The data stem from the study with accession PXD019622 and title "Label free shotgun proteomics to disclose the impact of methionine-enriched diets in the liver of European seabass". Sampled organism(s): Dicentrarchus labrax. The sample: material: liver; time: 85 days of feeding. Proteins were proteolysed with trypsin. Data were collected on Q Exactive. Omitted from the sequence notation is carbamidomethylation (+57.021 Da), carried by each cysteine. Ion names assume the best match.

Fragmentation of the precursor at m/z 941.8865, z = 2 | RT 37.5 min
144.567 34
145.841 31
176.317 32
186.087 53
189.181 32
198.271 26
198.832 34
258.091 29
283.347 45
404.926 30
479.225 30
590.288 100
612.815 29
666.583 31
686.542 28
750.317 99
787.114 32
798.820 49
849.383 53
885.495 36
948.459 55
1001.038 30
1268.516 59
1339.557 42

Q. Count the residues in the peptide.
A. 17 residues long.

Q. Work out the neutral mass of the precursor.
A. 1881.758 Da, where the mass equals 2 times (m/z − 1.00728).

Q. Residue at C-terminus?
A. It is arginine (R).

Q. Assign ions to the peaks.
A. y6 590.288, y7 750.317, y8 849.383, y9 948.459, y11 1268.516, y12 1339.557, y14^2 798.820, b2 186.087, int(PC) 258.091

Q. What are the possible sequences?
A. GQTPCACCVVCPSSGSR
Confidence: 99%